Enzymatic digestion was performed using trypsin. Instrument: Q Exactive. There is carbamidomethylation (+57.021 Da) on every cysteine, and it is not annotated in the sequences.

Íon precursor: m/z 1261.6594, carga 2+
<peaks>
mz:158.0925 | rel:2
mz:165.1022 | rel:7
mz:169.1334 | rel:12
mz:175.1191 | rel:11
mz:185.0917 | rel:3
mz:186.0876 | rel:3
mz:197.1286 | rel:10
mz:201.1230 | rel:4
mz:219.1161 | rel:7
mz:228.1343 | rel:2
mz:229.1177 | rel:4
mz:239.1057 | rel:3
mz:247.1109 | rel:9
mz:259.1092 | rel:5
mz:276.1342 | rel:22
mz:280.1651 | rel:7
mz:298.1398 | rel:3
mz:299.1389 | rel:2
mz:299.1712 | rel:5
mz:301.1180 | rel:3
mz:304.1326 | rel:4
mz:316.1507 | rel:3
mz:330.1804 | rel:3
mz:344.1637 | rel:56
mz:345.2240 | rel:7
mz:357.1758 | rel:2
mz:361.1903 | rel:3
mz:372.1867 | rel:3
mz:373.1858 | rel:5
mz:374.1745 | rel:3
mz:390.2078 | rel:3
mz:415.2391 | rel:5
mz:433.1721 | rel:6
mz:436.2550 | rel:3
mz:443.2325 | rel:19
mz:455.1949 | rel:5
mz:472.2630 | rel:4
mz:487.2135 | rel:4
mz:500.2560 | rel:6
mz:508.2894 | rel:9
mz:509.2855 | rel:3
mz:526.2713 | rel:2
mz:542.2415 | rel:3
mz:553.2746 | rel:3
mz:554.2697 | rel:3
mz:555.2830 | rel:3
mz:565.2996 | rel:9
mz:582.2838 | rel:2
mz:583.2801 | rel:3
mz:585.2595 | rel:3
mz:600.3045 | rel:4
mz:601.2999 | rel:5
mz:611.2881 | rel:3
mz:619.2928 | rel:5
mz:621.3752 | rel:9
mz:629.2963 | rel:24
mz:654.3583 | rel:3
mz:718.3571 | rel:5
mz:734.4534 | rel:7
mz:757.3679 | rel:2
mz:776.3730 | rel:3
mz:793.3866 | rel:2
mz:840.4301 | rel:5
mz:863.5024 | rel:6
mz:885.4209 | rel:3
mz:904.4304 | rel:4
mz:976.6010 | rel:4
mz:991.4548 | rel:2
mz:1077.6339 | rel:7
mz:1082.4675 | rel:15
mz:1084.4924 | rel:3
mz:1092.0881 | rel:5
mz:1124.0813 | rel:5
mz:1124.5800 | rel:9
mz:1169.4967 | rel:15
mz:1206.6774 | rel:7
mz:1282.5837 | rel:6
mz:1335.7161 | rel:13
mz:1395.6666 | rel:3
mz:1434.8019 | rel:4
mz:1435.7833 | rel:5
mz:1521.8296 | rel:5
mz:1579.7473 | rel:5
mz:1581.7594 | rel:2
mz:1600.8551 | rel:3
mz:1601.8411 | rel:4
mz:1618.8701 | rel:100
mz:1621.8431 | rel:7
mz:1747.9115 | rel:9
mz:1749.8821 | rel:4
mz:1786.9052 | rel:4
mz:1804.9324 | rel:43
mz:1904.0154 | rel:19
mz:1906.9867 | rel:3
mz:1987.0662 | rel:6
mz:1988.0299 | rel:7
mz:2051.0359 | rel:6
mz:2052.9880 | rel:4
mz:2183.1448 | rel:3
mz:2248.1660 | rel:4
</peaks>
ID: FQPVM(+15.99)VGEPSVEETIEILYGLR
ID confidence: high, 99%
Elemental formula: C114H180N26O36S
Explained intensity: 71%
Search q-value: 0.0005
Neutral mass: 2521.304 Da
Stretches of unproven order: F1-Q2, G20-L21
Fragment annotation:
mz,ion
158.0925,y1-NH3
169.1334,int. PV-CO
175.1191,y1
185.0917,int. PS
197.1286,int. PV
201.1230,int. VE-CO
219.1161,int. VM(+15.99)-CO
229.1177,int. VE
247.1109,int. VM(+15.99)
259.1092,b2-NH3
276.1342,b2
298.1398,int. SVE-H2O
304.1326,int. M(+15.99)VG
316.1507,int. SVE
344.1637,int. PVM(+15.99)
345.2240,y3
373.1858,b3
443.2325,int. PVM(+15.99)V
472.2630,b4
500.2560,int. PVM(+15.99)VG
508.2894,y4
619.2928,b5
621.3752,y5
629.2963,int. PVM(+15.99)VGE
654.3583,b6-CH4SO
718.3571,b6
734.4534,y6
757.3679,b7-H2O
840.4301,b8-CH4SO
863.5024,y7
904.4304,b8
976.6010,y8
1077.6339,y9
1092.0881,y20-CH4SO++
1124.0813,y20++
1124.5800,y20++ isotope
1206.6774,y10
1335.7161,y11
1434.8019,y12
1521.8296,y13
1600.8551,y14-H2O
1601.8411,y14-NH3
1618.8701,y14
1747.9115,y15
1786.9052,y16-H2O
1804.9324,y16
1904.0154,y17
2051.0359,y18